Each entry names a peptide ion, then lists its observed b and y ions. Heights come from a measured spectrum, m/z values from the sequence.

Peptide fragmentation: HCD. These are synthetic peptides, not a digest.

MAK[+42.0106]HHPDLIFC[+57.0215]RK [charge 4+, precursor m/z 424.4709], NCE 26
147.113	11 [y1]
203.085	5 [b2]
303.214	4 [y2]
305.660	13 [y4(2+)]
324.158	4 [b5(2+)]
350.192	27 [y8(3+)]
362.202	5 [y5(2+)]
373.190	8 [b3]
395.878	9 [y9(3+)]
418.744	16 [y6(2+)]
430.198	15 [b7(2+)]
441.564	12 [y10(3+)]
463.245	26 [y3]
476.258	9 [y7(2+)]
486.740	15 [b8(2+)]
498.266	34 [y11(3+)]
510.249	8 [b4]
521.945	100 [y12(3+)]
524.784	47 [y8(2+)]
543.282	5 [b9(2+)]
593.313	20 [y9(2+)]
610.313	64 [y4]
647.308	8 [b5]
661.843	24 [y10(2+)]
723.397	13 [y5]
746.896	1 [y11(2+)]
836.481	8 [y6]
951.508	5 [y7]
1048.561	12 [y8]

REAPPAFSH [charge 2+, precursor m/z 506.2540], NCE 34
156.077	100 [y1]
227.624	4 [b4(2+)]
243.109	50 [y2]
276.150	5 [b5(2+)]
286.151	4 [b2]
357.188	9 [b3]
390.177	7 [y3]
454.241	7 [b4]
551.294	2 [b5]
558.267	3 [y5]
622.331	48 [b6]
655.320	6 [y6]
769.399	40 [b7]
856.431	43 [b8]

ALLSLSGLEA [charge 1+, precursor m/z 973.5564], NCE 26
185.128	22 [b2]
219.098	12 [y2]
298.213	31 [b3]
332.182	5 [y3]
385.245	82 [b4]
389.203	5 [y4]
476.235	31 [y5]
498.329	34 [b5]
585.361	36 [b6]
589.319	28 [y6]
642.382	100 [b7]
676.351	27 [y7]
755.466	61 [b8]
789.435	11 [y8]
884.509	49 [b9]

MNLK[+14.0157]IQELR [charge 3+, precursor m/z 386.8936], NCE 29
175.119	17 [y1]
246.091	6 [b2]
288.203	51 [y2]
400.753	38 [y6(2+)]
417.246	12 [y3]
457.295	51 [y7(2+)]
514.317	100 [y8(2+)]
545.304	26 [y4]
658.388	53 [y5]
800.499	20 [y6]

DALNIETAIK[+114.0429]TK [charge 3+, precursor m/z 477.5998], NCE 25
147.113	16 [y1]
187.071	49 [b2]
248.160	27 [y2]
300.155	17 [b3]
302.195	14 [y4(2+)]
337.713	6 [y5(2+)]
388.237	12 [y6(2+)]
414.198	36 [b4]
452.759	3 [y7(2+)]
490.298	91 [y3]
509.301	11 [y8(2+)]
527.282	36 [b5]
566.322	22 [y9(2+)]
603.382	93 [y4]
622.864	39 [y10(2+)]
656.325	11 [b6]
674.420	51 [y5]
757.373	7 [b7]
775.467	100 [y6]
828.410	10 [b8]
904.510	52 [y7]
1017.594	16 [y8]

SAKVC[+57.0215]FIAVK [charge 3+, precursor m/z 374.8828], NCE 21
147.113	35 [y1]
159.076	14 [b2]
215.655	8 [y4(2+)]
246.181	20 [y2]
273.639	15 [b5(2+)]
289.189	2 [y5(2+)]
317.218	92 [y3]
347.173	12 [b6(2+)]
369.204	6 [y6(2+)]
386.240	7 [b4]
403.715	2 [b7(2+)]
430.302	57 [y4]
482.786	100 [y8(2+)]
518.305	79 [y9(2+)]
546.270	45 [b5]
577.371	24 [y5]
693.339	58 [b6]
737.401	11 [y6]
806.423	3 [b7]
836.470	14 [y7]
877.460	4 [b8]

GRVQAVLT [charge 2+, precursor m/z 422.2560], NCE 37
120.066	64 [y1]
214.130	6 [b2]
221.132	4 [b4(2+)]
233.150	20 [y2]
313.198	6 [b3]
441.257	21 [b4]
512.294	100 [b5]
531.314	9 [y5]
611.362	70 [b6]
724.446	9 [b7]

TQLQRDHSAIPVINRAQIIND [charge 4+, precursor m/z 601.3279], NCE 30
134.045	23 [y1]
230.114	6 [b2]
248.088	46 [y2]
361.172	5 [y3]
416.555	1 [b11(3+)]
440.225	8 [b7(2+)]
483.741	19 [b8(2+)]
519.260	85 [b9(2+)]
575.802	100 [b10(2+)]
600.999	7 [b16(3+)]
602.314	11 [y5]
624.328	7 [b11(2+)]
643.685	55 [b17(3+)]
644.685	8 [y17(3+)]
673.862	11 [b12(2+)]
681.380	30 [b18(3+)]
719.075	2 [b19(3+)]
742.384	3 [b6]
787.426	3 [b14(2+)]
879.443	2 [b7]
943.496	2 [y8]
965.024	18 [b17(2+)]
966.524	3 [y17(2+)]
1021.566	17 [b18(2+)]
1037.512	4 [b9]
1150.596	18 [b10]

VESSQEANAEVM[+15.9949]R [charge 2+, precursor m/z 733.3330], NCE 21
175.119	15 [y1]
229.118	55 [b2]
316.150	24 [b3]
322.154	28 [y2]
403.182	8 [b4]
421.223	37 [y3]
468.216	1 [y8(2+)]
531.241	24 [b5]
532.245	16 [y9(2+)]
550.265	46 [y4]
575.761	10 [y10(2+)]
619.278	100 [y11(2+)]
621.302	37 [y5]
660.284	35 [b6]
683.799	17 [y12(2+)]
731.321	24 [b7]
735.345	66 [y6]
806.383	80 [y7]
845.364	11 [b8]
916.401	20 [b9]
935.425	59 [y8]
1045.443	14 [b10]
1063.484	27 [y9]
1144.512	8 [b11]
1150.516	17 [y10]
1237.548	44 [y11]
1291.547	6 [b12]

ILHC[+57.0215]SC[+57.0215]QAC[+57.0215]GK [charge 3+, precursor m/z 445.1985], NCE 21
147.113	3 [y1]
204.134	16 [y2]
218.105	5 [y4(2+)]
227.175	5 [b2]
282.134	4 [y5(2+)]
306.152	7 [b5(2+)]
362.149	7 [y6(2+)]
364.165	36 [y3]
364.234	8 [b3]
386.167	18 [b6(2+)]
405.665	3 [y7(2+)]
435.202	100 [y4]
450.197	32 [b7(2+)]
485.681	6 [y8(2+)]
524.265	5 [b4]
554.210	43 [y9(2+)]
563.261	46 [y5]
610.752	80 [y10(2+)]
723.291	7 [y6]
771.328	11 [b6]
810.323	3 [y7]
899.386	3 [b7]
970.354	7 [y8]

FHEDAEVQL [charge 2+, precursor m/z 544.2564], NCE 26
132.102	12 [y1]
260.160	15 [y2]
285.135	4 [b2]
359.229	2 [y3]
365.146	7 [b6(2+)]
414.177	3 [b3]
414.680	13 [b7(2+)]
478.709	3 [b8(2+)]
529.204	3 [b4]
600.241	9 [b5]
729.284	100 [b6]
828.352	63 [b7]
956.411	20 [b8]

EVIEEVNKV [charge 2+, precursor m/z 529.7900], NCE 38
118.086	8 [y1]
229.118	100 [b2]
230.150	2 [y4(2+)]
246.181	79 [y2]
360.224	92 [y3]
415.735	2 [y7(2+)]
459.293	40 [y4]
471.245	25 [b4]
588.335	48 [y5]
600.288	9 [b5]
699.356	28 [b6]
717.378	62 [y6]
830.462	31 [y7]
929.530	2 [y8]

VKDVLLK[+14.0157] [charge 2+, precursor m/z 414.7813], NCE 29
161.128	10 [y1]
228.171	6 [b2]
274.213	9 [y2]
343.198	3 [b3]
365.247	33 [y6(2+)]
387.297	8 [y3]
486.365	17 [y4]
601.392	100 [y5]
729.487	30 [y6]

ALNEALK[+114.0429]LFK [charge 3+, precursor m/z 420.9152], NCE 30
147.113	63 [y1]
185.128	52 [b2]
294.181	86 [y2]
299.171	13 [b3]
325.205	3 [y4(2+)]
381.747	7 [y5(2+)]
407.265	67 [y3]
417.266	4 [y6(2+)]
428.214	28 [b4]
481.787	15 [y7(2+)]
499.251	13 [b5]
612.335	4 [b6]
649.403	77 [y4]
762.487	55 [y5]
833.524	100 [y6]
962.567	27 [y7]
1076.610	6 [y8]